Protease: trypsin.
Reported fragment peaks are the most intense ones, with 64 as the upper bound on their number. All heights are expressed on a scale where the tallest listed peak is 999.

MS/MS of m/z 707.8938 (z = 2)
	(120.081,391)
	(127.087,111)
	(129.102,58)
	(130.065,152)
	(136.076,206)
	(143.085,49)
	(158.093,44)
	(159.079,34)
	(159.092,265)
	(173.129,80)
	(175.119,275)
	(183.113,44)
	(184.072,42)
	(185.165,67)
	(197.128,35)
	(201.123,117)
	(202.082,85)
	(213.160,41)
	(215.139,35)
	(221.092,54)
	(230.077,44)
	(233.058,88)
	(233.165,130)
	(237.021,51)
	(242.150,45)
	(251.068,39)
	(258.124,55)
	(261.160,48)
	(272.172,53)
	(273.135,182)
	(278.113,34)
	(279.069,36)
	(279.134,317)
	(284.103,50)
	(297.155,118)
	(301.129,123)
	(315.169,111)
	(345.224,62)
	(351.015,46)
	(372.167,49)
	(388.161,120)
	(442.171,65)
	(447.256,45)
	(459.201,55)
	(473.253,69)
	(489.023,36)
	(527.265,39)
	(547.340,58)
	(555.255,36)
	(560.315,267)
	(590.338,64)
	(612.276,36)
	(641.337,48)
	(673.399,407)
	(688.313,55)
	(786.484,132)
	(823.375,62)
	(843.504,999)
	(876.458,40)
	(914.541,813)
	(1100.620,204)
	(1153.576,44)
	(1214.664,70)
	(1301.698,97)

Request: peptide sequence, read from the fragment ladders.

The neutral mass of the precursor (m/z 707.8938, 2+) is 1413.773 Da.

The y series goes from the C-terminus, and its starting value is water plus a proton (19.018):
y1 175.119: +156.101 = R
y3 345.224: +170.105 = a gap that may be A + V, or G + L/I (this step gives no order)
y5 560.315: +215.091 = a gap that may be N + T, or Q + S (this step gives no order)
y6 673.399: +113.084 = L/I
y7 786.484: +113.085 = L/I
y8 843.504: +57.020 = G
y9 914.541: +71.037 = A
y10 1100.620: +186.079 = W
y11 1214.664: +114.044 = N
y12 1301.698: +87.034 = S
Step from the final y ion to the whole peptide (MH+): 113.08 = L/I

Starting from a proton (1.007), the b series reads from the N-terminus:
b2 201.123: +200.116 = a gap that may be L/I + S, or T + V (this step gives no order)
b3 315.169: +114.046 = N

Result: LSNWAGLL{215.091}{170.105}R, incomplete where a mass is shown. Any L could be I.

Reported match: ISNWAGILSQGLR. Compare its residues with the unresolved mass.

SQ weighs 215.091, for the gap of 215.091.
GL weighs 170.106, for the gap of 170.105.
Its calculated mass is 1413.773 Da, and the precursor gives 1413.773.

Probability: 0.99
Marked peaks: 175.119 = y(1) +R, 345.224 = y(3) +GL, 560.315 = y(5) +SQ, 673.399 = y(6) +L, 786.484 = y(7) +I, 843.504 = y(8) +G, 914.541 = y(9) +A, 1100.620 = y(10) +W, 1214.664 = y(11) +N, 1301.698 = y(12) +S, 201.123 = b(2) +IS, 315.169 = b(3) +N, 158.093 = y(1)-17, 183.113 = b(2)-18, 297.155 = b(3)-18, 555.255 = b(5)-17, 612.276 = b(6)-17, 173.129 = a(2), 184.072 = internal-SN-18, 202.082 = internal-SN, 242.150 = internal-AGI, 258.124 = internal-WA, 273.135 = internal-NW-28, 301.129 = internal-NW, 372.167 = internal-NWA, 388.161 = internal-SNW, 459.201 = internal-SNWA, 159.092 = imm(W)